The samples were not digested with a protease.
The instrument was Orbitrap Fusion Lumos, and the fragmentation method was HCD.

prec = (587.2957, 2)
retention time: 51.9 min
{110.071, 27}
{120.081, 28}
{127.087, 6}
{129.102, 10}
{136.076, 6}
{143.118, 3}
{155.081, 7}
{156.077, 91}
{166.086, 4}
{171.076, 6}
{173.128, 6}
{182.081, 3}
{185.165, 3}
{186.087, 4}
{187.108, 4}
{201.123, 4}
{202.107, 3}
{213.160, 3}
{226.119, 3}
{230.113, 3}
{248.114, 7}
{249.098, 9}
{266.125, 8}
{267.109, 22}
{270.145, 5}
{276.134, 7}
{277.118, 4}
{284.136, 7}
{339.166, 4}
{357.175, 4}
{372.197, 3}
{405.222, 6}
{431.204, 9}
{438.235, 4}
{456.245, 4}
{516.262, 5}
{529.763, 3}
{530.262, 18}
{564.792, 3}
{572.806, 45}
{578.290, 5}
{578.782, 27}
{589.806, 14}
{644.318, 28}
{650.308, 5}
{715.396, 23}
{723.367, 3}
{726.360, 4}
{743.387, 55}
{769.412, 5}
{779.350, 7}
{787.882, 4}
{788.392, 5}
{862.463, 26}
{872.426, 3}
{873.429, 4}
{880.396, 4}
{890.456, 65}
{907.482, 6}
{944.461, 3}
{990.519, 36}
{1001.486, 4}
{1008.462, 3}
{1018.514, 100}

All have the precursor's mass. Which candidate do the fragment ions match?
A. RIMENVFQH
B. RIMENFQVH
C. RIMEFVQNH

The peptide is RIMENVFQH (A).

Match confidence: 99%
Ion assignments: 156.077 = y1, 284.136 = y2, 431.204 = y3, 644.318 = b5, 743.387 = b6, 372.197 = b6(2+), 890.456 = b7, 1018.514 = b8, 266.125 = y2-H2O, 267.109 = y2-NH3, 726.360 = b6-NH3, 873.429 = b7-NH3, 1001.486 = b8-NH3, 715.396 = a6, 862.463 = a7, 990.519 = a8, 578.290 = precursor-H2O(2+), 578.782 = precursor-NH3(2+), 276.134 = internal-FQ, 110.071 = Imm-H, 120.081 = Imm-F
Apparently also in the isolation window: RQFM[+15.9949]AETQF (2+, m/z 587.27): 166.086 = y1, 650.308 = b5, 779.350 = b6, 880.396 = b7, 1008.462 = b8